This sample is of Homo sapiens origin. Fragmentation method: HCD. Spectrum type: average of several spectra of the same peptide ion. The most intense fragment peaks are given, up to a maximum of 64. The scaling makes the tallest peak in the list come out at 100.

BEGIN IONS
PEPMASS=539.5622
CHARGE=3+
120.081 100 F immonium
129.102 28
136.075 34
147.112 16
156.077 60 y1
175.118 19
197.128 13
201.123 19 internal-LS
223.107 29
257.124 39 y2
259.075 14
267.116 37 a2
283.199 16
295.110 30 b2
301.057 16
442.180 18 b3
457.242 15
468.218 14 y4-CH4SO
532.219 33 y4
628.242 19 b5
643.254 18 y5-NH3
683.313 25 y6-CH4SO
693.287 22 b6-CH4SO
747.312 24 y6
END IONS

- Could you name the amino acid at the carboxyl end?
  Histidine, i.e. H.

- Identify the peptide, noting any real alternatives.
  - M[Oxidation]FFDAELSQM[Oxidation]QTH | 99%

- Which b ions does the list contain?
  b2, b3 and b5.

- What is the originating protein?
  Keratin, type II cytoskeletal 5 (KRT5, P13647), residues 305 to 317.

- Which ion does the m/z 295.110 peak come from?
  Ion b2 is the peak at m/z 295.110: the first 2 residues (MF), charge 1+.

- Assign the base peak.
  That peak, m/z 120.081, is F immonium: the immonium ion of phenylalanine.